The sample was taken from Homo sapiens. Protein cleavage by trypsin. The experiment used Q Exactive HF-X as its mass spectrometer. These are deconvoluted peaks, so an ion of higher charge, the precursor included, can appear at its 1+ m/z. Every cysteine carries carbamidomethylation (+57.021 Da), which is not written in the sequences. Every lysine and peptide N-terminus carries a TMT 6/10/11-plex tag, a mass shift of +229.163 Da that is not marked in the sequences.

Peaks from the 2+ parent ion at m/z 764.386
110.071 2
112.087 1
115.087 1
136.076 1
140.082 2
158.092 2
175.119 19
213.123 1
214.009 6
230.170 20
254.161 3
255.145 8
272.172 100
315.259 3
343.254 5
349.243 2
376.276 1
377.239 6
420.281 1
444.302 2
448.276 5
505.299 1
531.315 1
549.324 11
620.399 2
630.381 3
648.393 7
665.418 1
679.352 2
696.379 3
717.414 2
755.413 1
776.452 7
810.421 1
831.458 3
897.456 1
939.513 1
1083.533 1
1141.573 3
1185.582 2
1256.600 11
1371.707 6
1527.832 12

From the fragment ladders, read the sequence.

The uncharged mass of the precursor at m/z 764.386 (2+) is 1526.757 Da.

The b ions, taken from the N-terminus, build up from a proton (1.007):
b1 377.239: +376.232 = F with the terminal +229.16
b2 448.276: +71.037 = A
b3 549.324: +101.048 = T
b4 648.393: +99.069 = V
b5 776.452: +128.059 = Q
b6 939.513: +163.061 = Y
b8 1141.573: +202.060 = a mass that would fit A + M, or D + S
b9 1256.600: +115.027 = D
Gap between the last b ion and the whole peptide (MH+, less water): 253.15 = a mass that would fit P + R

That gives FATVQY[202.060]D[253.15]; these steps do not settle the rest.

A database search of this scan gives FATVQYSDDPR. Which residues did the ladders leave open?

202.060 = SD (calculated 202.059)
253.15 = PR (calculated 253.154)
The whole peptide comes to 1526.757 Da, against 1526.757 measured.

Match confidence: 0.99
Annotation:
* 175.119 = y1
* 272.172 = y2
* 377.239 = b1
* 448.276 = b2
* 549.324 = b3
* 648.393 = b4
* 776.452 = b5
* 939.513 = b6
* 1141.573 = b8
* 1256.600 = b9
* 158.092 = y1-17
* 254.161 = y2-18
* 255.145 = y2-17
* 531.315 = b3-18
* 630.381 = b4-18
* 349.243 = a1
* 420.281 = a2
* 620.399 = a4
* 112.087 = imm. R-17
* 136.076 = imm. Y
* 230.170 = whole tag